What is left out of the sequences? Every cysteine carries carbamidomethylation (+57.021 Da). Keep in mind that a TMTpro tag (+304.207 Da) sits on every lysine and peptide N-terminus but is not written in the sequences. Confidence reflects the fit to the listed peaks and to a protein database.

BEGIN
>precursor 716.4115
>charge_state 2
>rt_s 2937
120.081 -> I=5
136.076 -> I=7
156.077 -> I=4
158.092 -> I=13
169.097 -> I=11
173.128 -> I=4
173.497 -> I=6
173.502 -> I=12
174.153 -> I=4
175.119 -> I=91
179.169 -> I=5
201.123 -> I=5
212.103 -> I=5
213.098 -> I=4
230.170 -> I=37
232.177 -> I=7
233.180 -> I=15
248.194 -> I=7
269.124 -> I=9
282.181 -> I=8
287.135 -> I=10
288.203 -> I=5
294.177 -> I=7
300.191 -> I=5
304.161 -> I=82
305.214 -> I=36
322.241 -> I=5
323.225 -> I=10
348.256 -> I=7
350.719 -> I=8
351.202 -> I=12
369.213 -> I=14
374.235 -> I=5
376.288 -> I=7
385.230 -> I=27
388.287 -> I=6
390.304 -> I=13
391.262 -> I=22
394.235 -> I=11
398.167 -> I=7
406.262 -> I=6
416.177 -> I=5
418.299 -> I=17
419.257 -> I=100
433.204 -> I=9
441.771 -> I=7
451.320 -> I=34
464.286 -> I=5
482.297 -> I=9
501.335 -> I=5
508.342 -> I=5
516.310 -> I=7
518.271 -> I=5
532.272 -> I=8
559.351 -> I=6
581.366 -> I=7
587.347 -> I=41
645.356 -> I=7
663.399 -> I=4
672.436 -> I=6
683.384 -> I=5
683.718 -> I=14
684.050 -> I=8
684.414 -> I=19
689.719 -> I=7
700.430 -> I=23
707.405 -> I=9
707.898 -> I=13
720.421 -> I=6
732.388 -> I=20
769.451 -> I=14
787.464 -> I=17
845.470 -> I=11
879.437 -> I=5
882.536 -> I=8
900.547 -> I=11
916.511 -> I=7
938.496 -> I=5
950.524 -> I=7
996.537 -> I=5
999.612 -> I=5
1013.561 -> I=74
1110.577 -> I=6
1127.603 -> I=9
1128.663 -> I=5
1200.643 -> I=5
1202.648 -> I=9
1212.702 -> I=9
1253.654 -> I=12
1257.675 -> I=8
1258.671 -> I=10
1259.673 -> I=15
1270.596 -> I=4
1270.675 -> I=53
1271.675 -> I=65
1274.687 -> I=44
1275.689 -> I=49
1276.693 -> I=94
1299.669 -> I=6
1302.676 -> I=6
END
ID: NPAISLVEER (confidence 0.99)
PTMs: only the fixed ones
Chemical formula: C56[13C]7H107N15[15N]2O20
Calculated monoisotopic mass: 1430.8054 Da
Bond coverage: 9 of 9
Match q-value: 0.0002
Protein match: Carbohydrate sulfotransferase 1 (Chst1, Q5RJQ0)
Protein's organism: Rattus norvegicus
Stretches of unproven order: none
Labelled peaks: {"175.119": "y1", "304.161": "y2", "433.204": "y3", "532.272": "y4", "645.356": "y5", "732.388": "y6", "845.470": "y7", "916.511": "y8", "1013.561": "y9", "419.257": "b1", "516.310": "b2", "587.347": "b3", "700.430": "b4", "787.464": "b5", "900.547": "b6", "999.612": "b7", "1128.663": "b8", "158.092": "y1-NH3", "287.135": "y2-NH3", "416.177": "y3-NH3", "996.537": "y9-NH3", "769.451": "b5-H2O", "882.536": "b6-H2O", "391.262": "a1", "559.351": "a3", "672.436": "a4", "707.405": "precursor-H2O(2+)", "707.898": "precursor-NH3(2+)", "169.097": "int. PA", "173.128": "int. IS-CO", "201.123": "int. IS", "282.181": "int. PAI", "300.191": "int. SLV", "369.213": "int. PAIS", "482.297": "int. PAISL", "581.366": "int. PAISLV", "305.214": "intact tag"}

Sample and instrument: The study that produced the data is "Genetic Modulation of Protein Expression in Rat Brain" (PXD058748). This sample is of Rattus norvegicus origin. Sample conditions: material: whole brain. enzyme=trypsin. Measured on Orbitrap Fusion (HCD).